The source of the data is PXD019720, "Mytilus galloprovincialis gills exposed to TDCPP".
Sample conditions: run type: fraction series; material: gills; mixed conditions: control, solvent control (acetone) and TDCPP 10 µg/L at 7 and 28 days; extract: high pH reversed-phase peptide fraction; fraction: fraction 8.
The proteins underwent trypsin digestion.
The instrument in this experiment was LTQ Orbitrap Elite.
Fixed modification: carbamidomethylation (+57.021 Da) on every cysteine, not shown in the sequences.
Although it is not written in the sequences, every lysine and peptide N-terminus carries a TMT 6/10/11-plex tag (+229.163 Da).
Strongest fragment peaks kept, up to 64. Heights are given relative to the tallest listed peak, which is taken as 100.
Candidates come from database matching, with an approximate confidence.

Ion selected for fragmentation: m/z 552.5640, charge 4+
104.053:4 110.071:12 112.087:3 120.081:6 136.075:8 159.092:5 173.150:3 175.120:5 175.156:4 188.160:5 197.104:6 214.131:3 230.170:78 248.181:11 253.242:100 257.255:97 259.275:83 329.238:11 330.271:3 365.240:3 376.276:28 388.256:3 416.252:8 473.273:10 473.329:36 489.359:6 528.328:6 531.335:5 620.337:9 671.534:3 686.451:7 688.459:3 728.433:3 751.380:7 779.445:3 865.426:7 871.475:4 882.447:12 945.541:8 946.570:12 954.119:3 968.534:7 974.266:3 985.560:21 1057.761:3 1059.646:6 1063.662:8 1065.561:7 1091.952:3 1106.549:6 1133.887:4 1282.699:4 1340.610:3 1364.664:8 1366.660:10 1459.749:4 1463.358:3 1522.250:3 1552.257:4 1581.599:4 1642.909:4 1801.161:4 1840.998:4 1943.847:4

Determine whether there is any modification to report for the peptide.
Nope.

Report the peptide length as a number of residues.
13 residues long.

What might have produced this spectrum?
WGFMNKPSDGRPK, 0.99

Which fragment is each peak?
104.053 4 imm M
110.071 12 n/a
112.087 3 imm R-NH3
120.081 6 imm F
136.075 8 n/a
159.092 5 imm W
173.150 3 n/a
175.120 5 n/a
175.156 4 n/a
188.160 5 n/a
197.104 6 n/a
214.131 3 n/a
230.170 78 cleaved tag
248.181 11 n/a
253.242 100 n/a
257.255 97 n/a
259.275 83 n/a
329.238 11 n/a
330.271 3 n/a
365.240 3 n/a
376.276 28 y1
388.256 3 a1
416.252 8 b1
473.273 10 b2
473.329 36 y2
489.359 6 n/a
528.328 6 n/a
531.335 5 n/a
620.337 9 b3
671.534 3 n/a
686.451 7 y4
688.459 3 n/a
728.433 3 n/a
751.380 7 b4
779.445 3 n/a
865.426 7 b5
871.475 4 y6-NH3
882.447 12 n/a
945.541 8 n/a
946.570 12 n/a
954.119 3 n/a
968.534 7 y7-NH3
974.266 3 n/a
985.560 21 y7
1057.761 3 n/a
1059.646 6 n/a
1063.662 8 n/a
1065.561 7 n/a
1091.952 3 n/a
1106.549 6 n/a
1133.887 4 n/a
1282.699 4 n/a
1340.610 3 n/a
1364.664 8 n/a
1366.660 10 n/a
1459.749 4 n/a
1463.358 3 n/a
1522.250 3 n/a
1552.257 4 n/a
1581.599 4 n/a
1642.909 4 n/a
1801.161 4 n/a
1840.998 4 n/a
1943.847 4 n/a